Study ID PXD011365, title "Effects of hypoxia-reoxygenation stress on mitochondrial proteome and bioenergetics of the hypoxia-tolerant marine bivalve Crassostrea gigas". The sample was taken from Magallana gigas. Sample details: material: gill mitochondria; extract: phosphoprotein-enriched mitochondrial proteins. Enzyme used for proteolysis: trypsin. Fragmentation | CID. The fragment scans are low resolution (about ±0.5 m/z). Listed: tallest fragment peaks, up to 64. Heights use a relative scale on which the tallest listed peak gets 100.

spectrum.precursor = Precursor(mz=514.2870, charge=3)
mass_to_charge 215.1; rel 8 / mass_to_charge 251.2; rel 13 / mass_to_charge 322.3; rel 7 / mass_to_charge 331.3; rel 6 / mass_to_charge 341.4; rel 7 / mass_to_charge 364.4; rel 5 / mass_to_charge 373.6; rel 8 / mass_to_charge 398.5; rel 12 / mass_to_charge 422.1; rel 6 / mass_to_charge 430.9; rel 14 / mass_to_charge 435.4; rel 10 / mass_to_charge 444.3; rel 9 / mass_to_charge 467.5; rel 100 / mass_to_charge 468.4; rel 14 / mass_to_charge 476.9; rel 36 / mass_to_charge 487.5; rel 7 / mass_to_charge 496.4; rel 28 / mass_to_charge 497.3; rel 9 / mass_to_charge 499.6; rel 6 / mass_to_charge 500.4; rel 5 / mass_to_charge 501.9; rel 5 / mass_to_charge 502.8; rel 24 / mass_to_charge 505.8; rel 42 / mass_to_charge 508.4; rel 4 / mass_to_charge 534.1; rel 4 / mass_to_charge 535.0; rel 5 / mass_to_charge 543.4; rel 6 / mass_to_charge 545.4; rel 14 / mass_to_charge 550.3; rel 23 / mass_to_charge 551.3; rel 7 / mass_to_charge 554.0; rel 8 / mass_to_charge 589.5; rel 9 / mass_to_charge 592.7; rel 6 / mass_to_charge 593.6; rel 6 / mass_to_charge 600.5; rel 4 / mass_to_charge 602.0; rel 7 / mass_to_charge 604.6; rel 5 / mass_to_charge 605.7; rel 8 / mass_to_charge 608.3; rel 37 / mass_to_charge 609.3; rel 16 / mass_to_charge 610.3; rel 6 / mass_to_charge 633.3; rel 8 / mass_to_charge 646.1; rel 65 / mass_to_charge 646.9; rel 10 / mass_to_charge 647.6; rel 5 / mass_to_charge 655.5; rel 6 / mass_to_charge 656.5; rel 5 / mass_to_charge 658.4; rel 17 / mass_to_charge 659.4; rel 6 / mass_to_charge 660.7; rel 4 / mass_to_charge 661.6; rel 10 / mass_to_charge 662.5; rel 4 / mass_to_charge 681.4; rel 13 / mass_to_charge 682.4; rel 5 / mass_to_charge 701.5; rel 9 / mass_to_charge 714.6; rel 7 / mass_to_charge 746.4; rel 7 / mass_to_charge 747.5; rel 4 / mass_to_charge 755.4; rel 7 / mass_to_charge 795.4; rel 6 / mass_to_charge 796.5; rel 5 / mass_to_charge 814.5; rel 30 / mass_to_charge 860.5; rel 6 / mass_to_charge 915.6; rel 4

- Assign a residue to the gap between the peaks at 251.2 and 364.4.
  Measured gap 113.2 versus residue mass 113.1: a match to leucine or isoleucine (L/I).

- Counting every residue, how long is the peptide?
  13 amino acid residues.

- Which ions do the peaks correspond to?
  467.5 y8++, 646.1 y11++, 608.3 b5, 476.9 y12+++, 658.4 y6, 609.3 b5 isotope, 251.2 b2, 589.5 y10++, 444.3 y4, 755.4 b6, 714.6 y12++, 331.3 y3, 543.4 y5, 659.4 y6 isotope, 364.4 b3

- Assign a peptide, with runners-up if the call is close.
  IHLEDFKDVLGVR
How sure: 99%
Runners-up: none close

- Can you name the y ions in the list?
  y3, y4, y5, y6, y8, y10, y11 and y12.

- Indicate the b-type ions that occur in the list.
  b2, b3, b5 and b6.